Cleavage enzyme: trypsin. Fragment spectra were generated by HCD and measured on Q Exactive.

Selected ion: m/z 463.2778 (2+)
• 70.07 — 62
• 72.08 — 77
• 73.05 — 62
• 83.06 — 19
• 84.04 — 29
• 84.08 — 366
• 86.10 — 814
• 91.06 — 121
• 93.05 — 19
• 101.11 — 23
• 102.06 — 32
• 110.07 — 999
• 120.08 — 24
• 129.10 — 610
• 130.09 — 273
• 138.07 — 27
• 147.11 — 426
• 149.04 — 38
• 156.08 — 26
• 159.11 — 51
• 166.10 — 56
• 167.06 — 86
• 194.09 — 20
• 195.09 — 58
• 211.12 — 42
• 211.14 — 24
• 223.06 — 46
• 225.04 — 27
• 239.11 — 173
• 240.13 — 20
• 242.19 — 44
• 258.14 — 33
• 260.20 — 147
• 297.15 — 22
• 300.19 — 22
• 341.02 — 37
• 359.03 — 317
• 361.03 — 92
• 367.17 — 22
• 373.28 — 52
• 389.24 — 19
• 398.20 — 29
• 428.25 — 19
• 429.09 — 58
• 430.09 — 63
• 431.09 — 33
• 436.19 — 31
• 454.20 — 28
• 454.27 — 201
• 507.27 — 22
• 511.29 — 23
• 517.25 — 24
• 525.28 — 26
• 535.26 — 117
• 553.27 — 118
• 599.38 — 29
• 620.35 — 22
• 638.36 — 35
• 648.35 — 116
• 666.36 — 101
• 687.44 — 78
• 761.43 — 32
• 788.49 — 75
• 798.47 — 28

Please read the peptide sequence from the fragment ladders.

A neutral mass of 924.541 Da follows from the precursor at m/z 463.2778 with charge 2+.

From a start of water plus a proton (19.018), the y ions read from the C-terminal end:
y1 147.11: +128.09 = K
y2 260.20: +113.09 = L/I
y3 373.28: +113.08 = L/I
y 687.44: +314.16 = tentatively K + W, order unknown
y 788.49: +101.05 = T
Intact peptide (MH+) less the final y ion: 137.06 = H

b ions, from the N-terminus, starting at a proton (1.007):
b2 239.11: +238.10 = tentatively H + T, order unknown
b 367.17: +128.06 = tentatively Q, or A + G, order unknown
b 454.20: +87.03 = S
b 553.27: +99.07 = V
b 666.36: +113.09 = L/I
Difference between MH+ less water and the last b ion: 241.18 = tentatively K + L/I, order unknown

What the steps support is HT[gap 128.06]SVLLK; they leave the rest open. Read L as L or I.

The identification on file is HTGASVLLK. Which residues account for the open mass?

Gap 128.06 -> GA (128.059)
Calculated mass 924.539 Da; observed 924.541 Da.

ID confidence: secure, 99%
Assignments:
110.07  imm H
86.10  imm L/I
129.10  y1-H2O
147.11  y1
84.08  imm K-NH3
130.09  y1-NH3
454.27  parent-H2O 2+
239.11  b2
260.20  y2
553.27  b6
535.26  b6-H2O
648.35  b7-H2O
666.36  b7
687.44  y7
72.08  imm V
788.49  y8
373.28  y3
242.19  y2-H2O
211.12  a2
638.36  a7
258.14  internal ASV
761.43  b8-H2O
436.19  b5-H2O
454.20  b5
525.28  a6
101.11  imm K
300.19  internal SVL
367.17  b4
240.13  internal ASV-H2O